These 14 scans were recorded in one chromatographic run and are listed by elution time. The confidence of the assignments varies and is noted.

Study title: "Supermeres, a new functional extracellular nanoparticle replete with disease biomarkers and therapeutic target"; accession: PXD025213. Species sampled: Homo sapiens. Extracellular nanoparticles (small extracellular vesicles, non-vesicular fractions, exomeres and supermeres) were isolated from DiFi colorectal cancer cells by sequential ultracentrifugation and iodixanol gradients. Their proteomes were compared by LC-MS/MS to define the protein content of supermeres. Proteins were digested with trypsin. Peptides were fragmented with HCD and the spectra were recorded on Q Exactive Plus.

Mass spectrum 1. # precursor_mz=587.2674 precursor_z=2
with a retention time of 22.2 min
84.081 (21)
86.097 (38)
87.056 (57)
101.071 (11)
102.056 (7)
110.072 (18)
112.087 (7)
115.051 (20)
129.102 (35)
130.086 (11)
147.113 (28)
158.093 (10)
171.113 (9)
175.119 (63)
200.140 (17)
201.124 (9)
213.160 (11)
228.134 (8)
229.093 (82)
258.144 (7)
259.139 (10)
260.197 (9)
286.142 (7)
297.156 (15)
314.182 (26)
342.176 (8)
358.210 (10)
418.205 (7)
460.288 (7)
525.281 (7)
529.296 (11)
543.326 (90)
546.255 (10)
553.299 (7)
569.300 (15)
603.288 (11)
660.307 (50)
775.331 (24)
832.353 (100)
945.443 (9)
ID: GGNIGDGGGAAD(cam)R, moderate, 75%
Neutral mass: 1172.520 Da
Fragment ions: 86.097: immonium L/I | 87.056: a2 | 112.087: immonium R-NH3 | 115.051: b2 | 158.093: y1-NH3 | 171.113: internal-IG | 175.119: y1 | 200.140: internal-NI-CO | 228.134: internal-NI | 229.093: b3 | 286.142: internal-IGD | 314.182: a4 | 342.176: b4 | 418.205: y3 | 546.255: y5 | 603.288: y6 | 660.307: y7 | 775.331: y8 | 832.353: y9 | 945.443: y10

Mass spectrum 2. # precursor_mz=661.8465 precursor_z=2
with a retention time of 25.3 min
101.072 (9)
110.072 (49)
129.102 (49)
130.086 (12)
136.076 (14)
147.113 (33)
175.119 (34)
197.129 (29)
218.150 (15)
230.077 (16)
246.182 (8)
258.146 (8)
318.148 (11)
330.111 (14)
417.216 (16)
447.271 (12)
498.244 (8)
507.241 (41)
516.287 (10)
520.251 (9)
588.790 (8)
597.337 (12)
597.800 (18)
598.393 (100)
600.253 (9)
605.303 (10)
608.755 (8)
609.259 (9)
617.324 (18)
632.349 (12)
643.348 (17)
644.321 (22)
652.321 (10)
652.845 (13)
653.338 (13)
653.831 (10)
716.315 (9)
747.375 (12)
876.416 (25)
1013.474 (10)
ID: (+26)-LGIHEDSQNRK, low, 60%
Neutral mass: 1321.678 Da
Fragment ions: 101.072: immonium Q | 110.072: immonium H | 129.102: y1-H2O | 130.086: y1-NH3 | 147.113: y1 | 197.129: b2 | 447.271: b4 | 507.241: y8 2+ | 588.790: b10 2+ | 632.349: y5 | 652.845: precursor-H2O 2+ | 653.338: precursor-NH3 2+ | 747.375: y6 | 876.416: y7 | 1013.474: y8

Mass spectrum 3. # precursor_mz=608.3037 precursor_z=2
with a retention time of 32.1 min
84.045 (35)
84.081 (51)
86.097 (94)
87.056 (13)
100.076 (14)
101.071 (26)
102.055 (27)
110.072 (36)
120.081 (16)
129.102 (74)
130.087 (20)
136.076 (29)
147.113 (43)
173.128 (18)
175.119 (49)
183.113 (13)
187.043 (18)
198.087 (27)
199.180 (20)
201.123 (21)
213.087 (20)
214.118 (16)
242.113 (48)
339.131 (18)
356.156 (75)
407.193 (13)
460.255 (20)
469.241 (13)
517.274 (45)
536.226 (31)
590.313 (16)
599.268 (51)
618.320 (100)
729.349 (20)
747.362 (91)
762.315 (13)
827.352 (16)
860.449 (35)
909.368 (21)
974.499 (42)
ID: (+26)-TNNLETGPSTR, moderate, 75%
Neutral mass: 1214.593 Da
Fragment ions: 84.045: immonium E-H2O | 86.097: immonium L/I | 87.056: immonium N | 100.076: a1 | 102.055: immonium E | 175.119: y1 | 214.118: a2 | 242.113: b2 | 339.131: b3-NH3 | 356.156: b3 | 460.255: y4 | 469.241: b4 | 517.274: y5 | 618.320: y6 | 729.349: y7-H2O | 747.362: y7 | 860.449: y8 | 974.499: y9

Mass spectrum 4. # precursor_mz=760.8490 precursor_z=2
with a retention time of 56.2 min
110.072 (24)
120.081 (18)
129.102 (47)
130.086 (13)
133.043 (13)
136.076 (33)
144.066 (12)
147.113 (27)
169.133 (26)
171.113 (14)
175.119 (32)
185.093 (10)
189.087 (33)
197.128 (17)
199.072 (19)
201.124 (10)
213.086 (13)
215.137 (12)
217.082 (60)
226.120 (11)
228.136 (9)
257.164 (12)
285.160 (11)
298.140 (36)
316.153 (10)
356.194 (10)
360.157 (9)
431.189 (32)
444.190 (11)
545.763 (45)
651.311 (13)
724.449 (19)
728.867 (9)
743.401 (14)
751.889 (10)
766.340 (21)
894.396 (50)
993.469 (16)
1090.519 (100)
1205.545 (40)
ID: DTVDPVQDEM(diox)LAR, high, 85%
Mods: dioxidation on M10
Calculated monoisotopic mass: 1519.6824 Da
Precursor mass error: +0.7 ppm
Explained intensity: 61%
Backbone bonds with an ion: 8 of 12
Protein's organism: Homo sapiens
Neutral mass: 1519.683 Da
Fragment ions: 169.133: internal-PV-CO | 175.119: y1 | 185.093: internal-DP-CO | 189.087: a2 | 197.128: internal-PV | 199.072: b2-H2O | 201.124: internal-TV | 213.086: internal-DP | 217.082: b2 | 228.136: internal-VQ | 298.140: b3-H2O | 316.153: b3 | 545.763: y9 2+ | 651.311: y5 | 766.340: y6 | 894.396: y7 | 993.469: y8 | 1090.519: y9 | 1205.545: y10

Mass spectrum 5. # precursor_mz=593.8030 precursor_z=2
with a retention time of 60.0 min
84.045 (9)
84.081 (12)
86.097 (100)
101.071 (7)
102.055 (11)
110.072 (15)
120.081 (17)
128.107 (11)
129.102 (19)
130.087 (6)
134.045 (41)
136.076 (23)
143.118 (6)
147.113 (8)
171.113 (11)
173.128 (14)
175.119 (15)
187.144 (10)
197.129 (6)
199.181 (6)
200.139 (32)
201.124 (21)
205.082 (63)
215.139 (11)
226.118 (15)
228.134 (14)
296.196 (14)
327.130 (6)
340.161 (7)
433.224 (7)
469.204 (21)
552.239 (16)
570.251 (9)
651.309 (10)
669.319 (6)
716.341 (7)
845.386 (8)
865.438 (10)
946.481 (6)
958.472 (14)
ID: LSLPQNETVAD, low, 60%
Neutral mass: 1185.591 Da
Fragment ions: 84.045: immonium E-H2O | 86.097: immonium L/I | 101.071: immonium Q | 102.055: immonium E | 134.045: y1 | 143.118: internal-VA-CO | 171.113: internal-VA | 173.128: a2 | 201.124: b2 | 205.082: y2 | 226.118: internal-PQ | 296.196: b3-H2O | 340.161: internal-PQN | 469.204: internal-PQNE | 570.251: internal-PQNET | 669.319: internal-PQNETV | 865.438: b8-H2O

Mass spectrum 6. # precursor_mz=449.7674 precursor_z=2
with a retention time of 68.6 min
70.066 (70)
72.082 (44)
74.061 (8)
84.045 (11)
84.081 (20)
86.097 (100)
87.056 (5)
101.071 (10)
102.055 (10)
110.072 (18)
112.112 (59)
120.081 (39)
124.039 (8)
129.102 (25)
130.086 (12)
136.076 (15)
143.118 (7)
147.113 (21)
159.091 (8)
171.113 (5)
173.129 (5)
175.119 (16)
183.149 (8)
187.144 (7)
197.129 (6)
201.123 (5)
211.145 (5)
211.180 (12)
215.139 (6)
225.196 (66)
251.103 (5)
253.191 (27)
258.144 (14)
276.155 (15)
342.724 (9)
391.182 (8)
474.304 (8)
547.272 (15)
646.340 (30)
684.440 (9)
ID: (+26)-LLVGVDEK, high, 85%
Mods: an acetaldehyde adduct on the N-terminus
Calculated monoisotopic mass: 897.5171 Da
Precursor mass error: +3.5 ppm
Explained intensity: 62%
Backbone bonds with an ion: 5 of 7
Protein's organism: Homo sapiens
Neutral mass: 897.520 Da
Fragment ions: 72.082: immonium V | 84.045: immonium E-H2O | 84.081: immonium K-NH3 | 86.097: immonium L/I | 102.055: immonium E | 112.112: a1 | 129.102: y1-H2O | 130.086: y1-NH3 | 147.113: y1 | 225.196: a2 | 253.191: b2 | 258.144: y2-H2O | 276.155: y2 | 391.182: y3 | 547.272: y5 | 646.340: y6

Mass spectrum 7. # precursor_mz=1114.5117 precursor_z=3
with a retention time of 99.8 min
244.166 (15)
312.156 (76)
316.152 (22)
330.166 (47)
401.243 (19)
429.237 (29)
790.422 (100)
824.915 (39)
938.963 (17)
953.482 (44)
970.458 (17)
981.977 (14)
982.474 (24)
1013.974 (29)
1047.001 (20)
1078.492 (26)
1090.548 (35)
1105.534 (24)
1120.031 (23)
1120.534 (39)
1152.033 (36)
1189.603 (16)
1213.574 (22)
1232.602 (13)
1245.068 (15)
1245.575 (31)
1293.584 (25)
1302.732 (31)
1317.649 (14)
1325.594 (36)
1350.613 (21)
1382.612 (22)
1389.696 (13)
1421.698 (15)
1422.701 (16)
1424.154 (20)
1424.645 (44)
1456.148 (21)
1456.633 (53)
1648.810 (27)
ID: ISEVFDC(cam)WFESGSM(ox)PYAQVHYPFENKR at M+2, very high, 99%
Mods: carbamidomethylation on C7 and oxidation on M14
Calculated monoisotopic mass: 3338.4801 Da
Explained intensity: 65%
Backbone bonds with an ion: 14 of 26
Protein's organism: Homo sapiens
Neutral mass: 3340.513 Da (M+2 peak)
Fragment ions: 312.156: b3-H2O | 316.152: internal-SEV | 330.166: b3 | 429.237: b4 | 790.422: y6 | 824.915: y13 2+ | 953.482: y7 | 970.458: y16 2+ | 981.977: y17-CH4SO 2+ | 982.474: y17-CH4SO 2+ isotope | 1013.974: y17 2+ | 1078.492: y18 2+ | 1090.548: y8 | 1120.031: y19-CH4SO 2+ | 1120.534: y19-CH4SO 2+ isotope | 1152.033: y19 2+ | 1189.603: y9 | 1245.068: y20 2+ | 1245.575: y20 2+ isotope | 1317.649: y10 | 1382.612: y22 2+ | 1456.148: y23 2+ | 1648.810: y13

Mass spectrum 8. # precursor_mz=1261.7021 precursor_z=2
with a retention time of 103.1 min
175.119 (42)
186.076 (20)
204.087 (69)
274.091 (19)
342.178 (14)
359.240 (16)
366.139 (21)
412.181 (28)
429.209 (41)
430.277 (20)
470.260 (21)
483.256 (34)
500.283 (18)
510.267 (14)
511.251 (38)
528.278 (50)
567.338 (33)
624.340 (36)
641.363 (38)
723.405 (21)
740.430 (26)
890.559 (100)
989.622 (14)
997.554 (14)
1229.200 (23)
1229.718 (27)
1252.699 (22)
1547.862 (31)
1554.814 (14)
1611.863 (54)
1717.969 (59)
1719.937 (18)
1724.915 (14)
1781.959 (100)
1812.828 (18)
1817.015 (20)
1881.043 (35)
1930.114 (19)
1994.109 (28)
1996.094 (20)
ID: SGGNLVLVGLGSEM(ox)TTVPLLHAAIR at M+1, very high, 99%
Mods: oxidation on M14
Calculated monoisotopic mass: 2520.3734 Da
Explained intensity: 73%
Backbone bonds with an ion: 11 of 24
Protein's organism: Homo sapiens
Neutral mass: 2521.390 Da (M+1 peak)
Fragment ions: 175.119: y1 | 342.178: internal-GGNL | 359.240: y3 | 412.181: b5-NH3 | 429.209: b5 | 430.277: y4 | 500.283: a6 | 510.267: b6-H2O | 511.251: b6-NH3 | 528.278: b6 | 567.338: y5 | 624.340: b7-NH3 | 641.363: b7 | 723.405: b8-NH3 | 740.430: b8 | 890.559: y8 | 989.622: y9 | 997.554: y19 2+ | 1229.200: precursor-CH4SO 2+ | 1547.862: y15-CH4SO | 1611.863: y15 | 1717.969: y17-CH4SO | 1781.959: y17 | 1881.043: y18 | 1930.114: y19-CH4SO | 1994.109: y19

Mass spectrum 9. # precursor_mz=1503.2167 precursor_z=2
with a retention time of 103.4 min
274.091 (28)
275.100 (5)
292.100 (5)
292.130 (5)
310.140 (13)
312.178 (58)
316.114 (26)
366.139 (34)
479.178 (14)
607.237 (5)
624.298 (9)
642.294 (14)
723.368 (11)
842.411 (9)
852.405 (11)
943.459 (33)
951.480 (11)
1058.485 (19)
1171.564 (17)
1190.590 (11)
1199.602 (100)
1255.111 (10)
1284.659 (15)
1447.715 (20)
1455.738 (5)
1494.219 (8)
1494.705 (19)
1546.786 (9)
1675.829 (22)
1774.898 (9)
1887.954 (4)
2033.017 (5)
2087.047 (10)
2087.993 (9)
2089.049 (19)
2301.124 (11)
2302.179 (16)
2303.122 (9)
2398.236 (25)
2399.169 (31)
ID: ADEYQPPDGGSLVEVYLLDTSIQSDHR at M+1, very high, 99%
Mods: none
Calculated monoisotopic mass: 3003.4098 Da
Explained intensity: 65%
Backbone bonds with an ion: 16 of 26
Protein's organism: Homo sapiens
Neutral mass: 3004.419 Da (M+1 peak)
Fragment ions: 292.130: internal-YQ | 310.140: internal-PPD | 312.178: y2 | 316.114: b3 | 479.178: b4 | 607.237: b5 | 642.294: y5 | 842.411: y7 | 943.459: y8 | 1058.485: y9 | 1171.564: y10 | 1190.590: y22-H2O 2+ | 1199.602: y22 2+ | 1255.111: y23-NH3 2+ | 1284.659: y11 | 1447.715: y12 | 1494.219: precursor-NH3 2+ | 1546.786: y13 | 1675.829: y14 | 1774.898: y15 | 2089.049: y19 | 2301.124: y21

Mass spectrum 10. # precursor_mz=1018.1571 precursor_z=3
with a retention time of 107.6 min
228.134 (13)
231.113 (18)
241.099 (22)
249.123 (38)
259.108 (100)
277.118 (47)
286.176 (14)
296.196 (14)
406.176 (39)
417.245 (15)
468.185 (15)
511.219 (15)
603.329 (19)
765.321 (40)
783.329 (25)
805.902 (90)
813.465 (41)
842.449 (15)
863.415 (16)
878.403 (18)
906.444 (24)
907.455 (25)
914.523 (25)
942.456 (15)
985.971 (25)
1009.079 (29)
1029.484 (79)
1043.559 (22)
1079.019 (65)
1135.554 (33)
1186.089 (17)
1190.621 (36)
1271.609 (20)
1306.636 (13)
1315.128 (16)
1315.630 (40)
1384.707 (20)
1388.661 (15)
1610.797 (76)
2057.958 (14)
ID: (ac)-FSFSGNTLVSSSADPEGHFETPIWIER, high, 85%
Mods: acetylation on the N-terminus
Calculated monoisotopic mass: 3051.4250 Da
Precursor mass error: +8.0 ppm
Explained intensity: 85%
Backbone bonds with an ion: 18 of 26
Protein's organism: Homo sapiens
Neutral mass: 3051.449 Da
Fragment ions: 249.123: a2 | 259.108: b2-H2O | 277.118: b2 | 406.176: b3-H2O | 417.245: y3 | 511.219: b4 | 603.329: y4 | 765.321: b7-H2O | 783.329: b7 | 805.902: y13 2+ | 813.465: y6 | 863.415: y14 2+ | 878.403: b8-H2O | 914.523: y7 | 942.456: y16 2+ | 985.971: y17 2+ | 1029.484: y18 2+ | 1043.559: y8 | 1079.019: y19 2+ | 1135.554: y20 2+ | 1186.089: y21 2+ | 1190.621: y9 | 1271.609: y23 2+ | 1306.636: y24-NH3 2+ | 1315.128: y24 2+ | 1315.630: y24 2+ isotope | 1384.707: y11 | 1388.661: y25 2+ | 1610.797: y13 | 2057.958: y18

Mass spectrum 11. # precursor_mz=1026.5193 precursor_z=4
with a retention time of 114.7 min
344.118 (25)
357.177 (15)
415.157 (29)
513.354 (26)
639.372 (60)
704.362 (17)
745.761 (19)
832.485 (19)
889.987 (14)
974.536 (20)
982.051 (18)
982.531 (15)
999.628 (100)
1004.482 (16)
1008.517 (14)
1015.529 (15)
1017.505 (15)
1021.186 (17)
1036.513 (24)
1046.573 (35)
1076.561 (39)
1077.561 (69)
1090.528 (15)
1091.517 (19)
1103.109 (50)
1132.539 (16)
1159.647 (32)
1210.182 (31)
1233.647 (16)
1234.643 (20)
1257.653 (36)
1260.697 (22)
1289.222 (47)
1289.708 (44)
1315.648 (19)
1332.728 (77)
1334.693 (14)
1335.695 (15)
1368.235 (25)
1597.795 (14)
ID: KM(ox)DLTVNGEQLDLDPGQTLIYYVDEKAPEFSMQGLK at M+1, low, 60%
Neutral mass: 4102.048 Da (M+1 peak)
Fragment ions: 704.362: b6 | 1004.482: b9 | 1036.513: y9 | 1076.561: y28 3+ | 1090.528: y10-NH3 | 1132.539: b10 | 1257.653: y22 2+

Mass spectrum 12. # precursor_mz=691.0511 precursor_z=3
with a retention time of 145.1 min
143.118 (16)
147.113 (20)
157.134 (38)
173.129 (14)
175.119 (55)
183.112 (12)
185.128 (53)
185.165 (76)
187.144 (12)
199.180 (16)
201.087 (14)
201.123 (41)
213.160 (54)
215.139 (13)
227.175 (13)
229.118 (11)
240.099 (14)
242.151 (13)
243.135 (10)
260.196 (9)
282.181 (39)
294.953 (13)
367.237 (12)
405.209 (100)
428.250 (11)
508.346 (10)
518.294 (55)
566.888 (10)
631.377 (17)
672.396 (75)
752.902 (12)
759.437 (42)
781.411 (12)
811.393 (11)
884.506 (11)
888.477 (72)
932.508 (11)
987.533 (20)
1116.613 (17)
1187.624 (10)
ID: IVSLLAASEAEVEQLLSE(me)R, high, 90%
Mods: methylation on E18
Calculated monoisotopic mass: 2070.1208 Da
Precursor mass error: +5.1 ppm
Explained intensity: 72%
Backbone bonds with an ion: 8 of 18
Protein's organism: Homo sapiens
Neutral mass: 2070.131 Da
Fragment ions: 157.134: internal-LA-CO | 173.129: internal-SL-CO | 175.119: y1 | 183.112: internal-SL-H2O | 185.128: internal-LA | 185.165: a2 | 199.180: internal-LL-CO | 201.087: internal-EA | 201.123: internal-SL | 213.160: b2 | 227.175: internal-LL | 229.118: internal-EV | 242.151: internal-QL | 282.181: b3-H2O | 405.209: y3 | 508.346: b5-H2O | 518.294: y4 | 631.377: y5 | 759.437: y6 | 884.506: b9 | 888.477: y7 | 1187.624: y10

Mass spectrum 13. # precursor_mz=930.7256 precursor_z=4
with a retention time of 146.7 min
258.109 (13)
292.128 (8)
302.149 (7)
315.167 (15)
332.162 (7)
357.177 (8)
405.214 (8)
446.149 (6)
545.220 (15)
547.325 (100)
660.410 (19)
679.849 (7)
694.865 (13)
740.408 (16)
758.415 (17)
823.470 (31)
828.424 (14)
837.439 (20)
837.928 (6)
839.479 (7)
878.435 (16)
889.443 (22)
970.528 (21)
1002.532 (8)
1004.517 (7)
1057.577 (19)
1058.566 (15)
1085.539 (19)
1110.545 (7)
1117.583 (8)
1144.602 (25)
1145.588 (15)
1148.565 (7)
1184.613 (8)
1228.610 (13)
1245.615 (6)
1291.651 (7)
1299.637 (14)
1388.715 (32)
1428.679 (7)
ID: QYLAQEGVIDQISNIIVGADSDPFSSFYLPGFVK at M+2, low, 60%; alternatively QYLAQEGVIDQISN(deam)IIVGADSDPFSSFYLPGFVK at M+1, very low, 30%
The 1 Da shift has two readings: isotope or deamidation.
Protein's organism: Homo sapiens
Neutral mass: 3718.873 Da (M+2 peak)
Fragment ions (top candidate): 258.109: internal-QE | 292.128: b2 | 302.149: internal-PGF | 315.167: internal-ISN | 332.162: internal-PFS | 357.177: internal-IDQ | 405.214: b3 | 547.325: y5 | 660.410: y6 | 694.865: y12 2+ | 823.470: y7 | 889.443: b8 | 970.528: y8 | 1002.532: b9 | 1057.577: y9 | 1144.602: y10 | 1228.610: y23-NH3 2+ | 1245.615: b11 | 1291.651: y11 | 1388.715: y12 | 1428.679: b13-NH3

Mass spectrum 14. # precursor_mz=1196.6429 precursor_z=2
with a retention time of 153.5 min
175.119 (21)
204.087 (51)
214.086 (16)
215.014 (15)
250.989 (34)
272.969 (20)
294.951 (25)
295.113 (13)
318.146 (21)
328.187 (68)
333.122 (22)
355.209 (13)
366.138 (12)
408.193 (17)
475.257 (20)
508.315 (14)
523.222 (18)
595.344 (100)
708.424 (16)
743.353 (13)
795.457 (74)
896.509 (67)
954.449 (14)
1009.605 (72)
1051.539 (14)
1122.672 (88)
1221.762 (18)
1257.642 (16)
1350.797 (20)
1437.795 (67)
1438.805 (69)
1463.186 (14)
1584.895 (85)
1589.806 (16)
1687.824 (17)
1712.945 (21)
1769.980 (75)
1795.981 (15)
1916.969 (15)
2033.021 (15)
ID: VDLFM(ox)GQFSEVLLTSISTFIK at M+1, very high, 99%
Mods: oxidation on M5
Calculated monoisotopic mass: 2390.2443 Da
Explained intensity: 74%
Backbone bonds with an ion: 15 of 20
Protein's organism: Homo sapiens
Neutral mass: 2391.271 Da (M+1 peak)
Fragment ions: 295.113: internal-FM(ox) | 328.187: b3 | 333.122: internal-M(ox)GQ | 408.193: internal-LFM(ox) | 475.257: b4 | 508.315: y4 | 523.222: internal-DLFM(ox) | 595.344: y5 | 708.424: y6 | 795.457: y7 | 896.509: y8 | 954.449: b8 | 1009.605: y9 | 1122.672: y10 | 1221.762: y11 | 1350.797: y12 | 1437.795: y13 | 1438.805: y13 isotope | 1584.895: y14 | 1712.945: y15 | 1769.980: y16 | 1916.969: y17